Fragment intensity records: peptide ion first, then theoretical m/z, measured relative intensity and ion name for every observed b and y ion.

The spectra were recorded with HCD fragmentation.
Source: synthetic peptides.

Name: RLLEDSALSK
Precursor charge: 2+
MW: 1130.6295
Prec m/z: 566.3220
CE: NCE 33
Mz:147.113 rel_int:35 assignment:y1 | Mz:234.145 rel_int:82 assignment:y2 |
Mz:347.229 rel_int:12 assignment:y3 | Mz:383.277 rel_int:4 assignment:b3 |
Mz:418.266 rel_int:2 assignment:y4 | Mz:493.269 rel_int:4 assignment:b9++ |
Mz:505.298 rel_int:12 assignment:y5 | Mz:512.319 rel_int:8 assignment:b4 |
Mz:620.325 rel_int:2 assignment:y6 | Mz:627.346 rel_int:47 assignment:b5 |
Mz:714.378 rel_int:31 assignment:b6 | Mz:785.415 rel_int:100 assignment:b7 |
Mz:862.452 rel_int:2 assignment:y8 | Mz:898.499 rel_int:57 assignment:b8 |
Mz:985.531 rel_int:22 assignment:b9

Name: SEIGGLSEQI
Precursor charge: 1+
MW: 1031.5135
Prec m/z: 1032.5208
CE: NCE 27
Mz:217.082 rel_int:35 assignment:b2 | Mz:260.160 rel_int:45 assignment:y2 |
Mz:330.166 rel_int:21 assignment:b3 | Mz:387.187 rel_int:14 assignment:b4 |
Mz:389.203 rel_int:13 assignment:y3 | Mz:444.209 rel_int:99 assignment:b5 |
Mz:476.235 rel_int:23 assignment:y4 | Mz:557.293 rel_int:100 assignment:b6 |
Mz:589.319 rel_int:10 assignment:y5 | Mz:644.325 rel_int:38 assignment:b7 |
Mz:646.341 rel_int:12 assignment:y6 | Mz:703.362 rel_int:34 assignment:y7 |
Mz:773.368 rel_int:42 assignment:b8 | Mz:816.446 rel_int:53 assignment:y8 |
Mz:901.426 rel_int:62 assignment:b9

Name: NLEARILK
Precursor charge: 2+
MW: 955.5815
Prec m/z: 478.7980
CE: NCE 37
Mz:147.113 rel_int:18 assignment:y1 | Mz:228.134 rel_int:13 assignment:b2 |
Mz:260.197 rel_int:5 assignment:y2 | Mz:292.661 rel_int:2 assignment:b5++ |
Mz:300.713 rel_int:2 assignment:y5++ | Mz:357.177 rel_int:11 assignment:b3 |
Mz:365.235 rel_int:4 assignment:y6++ | Mz:373.281 rel_int:2 assignment:y3 |
Mz:421.777 rel_int:10 assignment:y7++ | Mz:529.382 rel_int:5 assignment:y4 |
Mz:584.315 rel_int:14 assignment:b5 | Mz:600.419 rel_int:43 assignment:y5 |
Mz:697.399 rel_int:9 assignment:b6 | Mz:729.462 rel_int:100 assignment:y6 |
Mz:810.483 rel_int:5 assignment:b7 | Mz:842.546 rel_int:11 assignment:y7